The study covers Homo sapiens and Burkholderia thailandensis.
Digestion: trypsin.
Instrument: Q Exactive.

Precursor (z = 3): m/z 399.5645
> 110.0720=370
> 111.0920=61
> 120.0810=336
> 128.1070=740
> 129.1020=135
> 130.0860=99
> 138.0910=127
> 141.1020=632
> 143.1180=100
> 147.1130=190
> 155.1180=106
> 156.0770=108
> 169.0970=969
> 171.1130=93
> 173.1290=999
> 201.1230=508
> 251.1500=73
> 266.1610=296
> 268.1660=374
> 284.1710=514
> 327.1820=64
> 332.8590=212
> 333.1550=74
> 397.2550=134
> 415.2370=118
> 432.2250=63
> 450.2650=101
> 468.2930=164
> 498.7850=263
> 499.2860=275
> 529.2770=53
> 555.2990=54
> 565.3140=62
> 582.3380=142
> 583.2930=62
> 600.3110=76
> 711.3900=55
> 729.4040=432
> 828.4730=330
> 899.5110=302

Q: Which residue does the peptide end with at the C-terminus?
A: Lysine, symbol K.

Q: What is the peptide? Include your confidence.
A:
1. VTPAVFNAIHK (0.99)

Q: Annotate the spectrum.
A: 110.0720 -> imm H, 120.0810 -> imm F, 129.1020 -> y1-H2O, 130.0860 -> y1-NH3, 141.1020 -> internal-PA-CO, 143.1180 -> internal-AV-CO, 147.1130 -> y1, 169.0970 -> internal-PA, 171.1130 -> internal-AV, 173.1290 -> a2, 201.1230 -> b2, 251.1500 -> internal-IH, 266.1610 -> y2-H2O, 268.1660 -> internal-PAV, 284.1710 -> y2, 332.8590 -> y9+++, 333.1550 -> internal-FNA, 397.2550 -> y3, 415.2370 -> internal-PAVF, 432.2250 -> internal-AVFN, 450.2650 -> y8++, 468.2930 -> y4, 498.7850 -> y9++, 499.2860 -> y9++ M+1, 529.2770 -> internal-PAVFN, 565.3140 -> y5-NH3, 582.3380 -> y5, 600.3110 -> internal-PAVFNA, 711.3900 -> b7-H2O, 729.4040 -> b7, 828.4730 -> y7, 899.5110 -> y8